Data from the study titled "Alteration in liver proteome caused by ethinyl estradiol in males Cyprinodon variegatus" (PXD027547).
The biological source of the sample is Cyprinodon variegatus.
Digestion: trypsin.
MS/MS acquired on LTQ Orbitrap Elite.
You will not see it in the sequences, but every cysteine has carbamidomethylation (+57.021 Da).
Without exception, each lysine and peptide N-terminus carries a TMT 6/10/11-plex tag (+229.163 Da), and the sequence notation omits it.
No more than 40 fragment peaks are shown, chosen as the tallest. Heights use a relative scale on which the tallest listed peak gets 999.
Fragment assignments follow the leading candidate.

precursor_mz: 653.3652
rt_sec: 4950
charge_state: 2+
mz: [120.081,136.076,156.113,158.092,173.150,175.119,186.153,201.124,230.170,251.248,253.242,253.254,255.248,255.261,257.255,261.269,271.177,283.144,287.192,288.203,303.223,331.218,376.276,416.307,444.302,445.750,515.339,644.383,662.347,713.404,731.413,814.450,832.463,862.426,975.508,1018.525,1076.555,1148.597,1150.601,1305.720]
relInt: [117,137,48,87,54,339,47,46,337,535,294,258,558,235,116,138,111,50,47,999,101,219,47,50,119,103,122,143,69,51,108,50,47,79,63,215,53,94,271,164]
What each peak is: 158.092 -> y(1)-NH3 | 175.119 -> y(1) | 230.170 -> intact tag | 271.177 -> y(2)-NH3 | 288.203 -> y(2) | 303.223 -> a(1) | 331.218 -> b(1) | 416.307 -> a(2) | 444.302 -> b(2) | 515.339 -> b(3) | 644.383 -> b(4) | 662.347 -> y(6) | 713.404 -> b(5)-H2O | 731.413 -> b(5) | 814.450 -> b(6)-H2O | 832.463 -> b(6) | 862.426 -> y(8) | 975.508 -> y(9) | 1018.525 -> b(8) | 1305.720 -> precursor
Candidates:
1) TIAESTADLR (very high)
Mods: only the fixed ones
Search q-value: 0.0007
Protein: Apolipoprotein A-Ib (A0A3Q2D4Y7)
Organism: Cyprinodon variegatus
Residues whose order the peaks leave open: A7-D8